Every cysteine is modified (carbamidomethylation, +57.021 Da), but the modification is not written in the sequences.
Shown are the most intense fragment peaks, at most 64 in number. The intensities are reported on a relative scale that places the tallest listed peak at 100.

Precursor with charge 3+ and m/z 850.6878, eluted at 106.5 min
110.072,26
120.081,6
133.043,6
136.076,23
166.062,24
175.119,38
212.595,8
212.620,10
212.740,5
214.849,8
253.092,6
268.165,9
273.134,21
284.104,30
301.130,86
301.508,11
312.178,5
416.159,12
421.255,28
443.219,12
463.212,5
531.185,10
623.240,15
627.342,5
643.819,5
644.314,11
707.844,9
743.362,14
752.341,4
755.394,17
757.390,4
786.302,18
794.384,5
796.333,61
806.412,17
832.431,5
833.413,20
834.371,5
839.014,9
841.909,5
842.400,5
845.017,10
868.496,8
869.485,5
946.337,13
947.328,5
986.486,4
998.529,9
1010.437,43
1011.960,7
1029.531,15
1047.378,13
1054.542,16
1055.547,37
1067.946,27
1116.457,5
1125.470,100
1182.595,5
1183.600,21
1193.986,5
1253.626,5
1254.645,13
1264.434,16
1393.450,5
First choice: YHDDFRPLLEGCTCYCCQR, 99%
Mods: only the fixed ones | Elemental formula: C106H156N32O34S4 | Precursor mass error: +2.8 ppm | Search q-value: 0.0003 | Source protein: Queuine tRNA-ribosyltransferase accessory subunit 2 (QTRT2, Q5ZM96) | Protein's organism: Gallus gallus | Order taken from the database: F5-E10, G11-C12, C17-Q18
Identified fragments: [(110.07, "imm(H)"), (120.08, "imm(F)"), (133.04, "imm(C(cam))"), (136.08, "imm(Y)"), (175.12, "y1"), (253.09, "internal-HD"), (273.13, "a2"), (301.13, "b2"), (416.16, "b3"), (463.21, "y3"), (531.19, "b4"), (623.24, "y4"), (643.82, "b10++"), (752.34, "b12++"), (786.30, "y5"), (796.33, "y18+++"), (845.02, "parent-NH3+++"), (946.34, "y6"), (1010.44, "y15++"), (1047.38, "y7"), (1067.95, "y16++"), (1116.46, "y17-H2O++"), (1125.47, "y17++"), (1193.99, "y18++"), (1264.43, "y9")]
Probably mixed in: ITACAQGELGAALMHR (2+), giving y2 312.18, y3 443.22, y5 627.34, y7 755.39, y10 1054.54

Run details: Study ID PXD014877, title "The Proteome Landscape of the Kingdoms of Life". Recorded for this sample: organism: Gallus gallus; fraction: high-pH fraction 7. Digestion enzyme: trypsin. Fragmentation: HCD; instrument: Q Exactive.